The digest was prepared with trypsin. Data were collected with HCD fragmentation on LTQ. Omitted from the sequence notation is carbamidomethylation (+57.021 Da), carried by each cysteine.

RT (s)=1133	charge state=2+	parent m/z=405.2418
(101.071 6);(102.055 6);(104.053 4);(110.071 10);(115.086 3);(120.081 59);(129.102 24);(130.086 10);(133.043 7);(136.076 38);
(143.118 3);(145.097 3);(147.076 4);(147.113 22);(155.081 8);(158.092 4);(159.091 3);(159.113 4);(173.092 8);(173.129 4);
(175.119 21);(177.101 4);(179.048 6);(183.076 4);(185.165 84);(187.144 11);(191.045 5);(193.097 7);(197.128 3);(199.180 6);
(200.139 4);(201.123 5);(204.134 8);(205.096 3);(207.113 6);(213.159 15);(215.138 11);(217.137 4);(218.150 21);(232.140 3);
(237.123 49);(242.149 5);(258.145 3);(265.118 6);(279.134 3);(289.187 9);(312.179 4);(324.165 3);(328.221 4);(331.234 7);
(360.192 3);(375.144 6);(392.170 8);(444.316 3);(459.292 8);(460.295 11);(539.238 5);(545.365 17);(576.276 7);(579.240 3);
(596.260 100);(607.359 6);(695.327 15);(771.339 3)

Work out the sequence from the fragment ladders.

The precursor ion at m/z 405.2418 carries charge 2+, so its neutral mass is 808.469 Da.

y fragments, read from the C-terminus, starting with one water and one proton (19.018):
y1 147.113: +128.095 = K
y2 218.150: +71.037 = A
y3 331.234: +113.084 = L/I
y4 444.316: +113.082 = L/I
y5 545.365: +101.049 = T
Difference between MH+ and the last y ion: 264.11 = perhaps T + Y (order unknown)

The steps fix [gap 264.11]TLLAK, where a mass stands for residues that they leave open. Mass does not tell L from I, so L stands for either.

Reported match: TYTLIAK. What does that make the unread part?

264.11 Da is TY, whose residues add up to 264.111.
Calculated mass 808.469 Da; observed 808.469 Da.

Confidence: secure
Peak identities: {"y1-H2O+": 129.102, "y1-NH3+": 130.086, "Imm-Y": 136.076, "y1+": 147.113, "y2-H2O+": 200.139, "y2-NH3+": 201.123, "y2+": 218.150, "a2+": 237.123, "b2+": 265.118, "int. TLI": 328.221, "y3+": 331.234, "y4+": 444.316, "y5+": 545.365}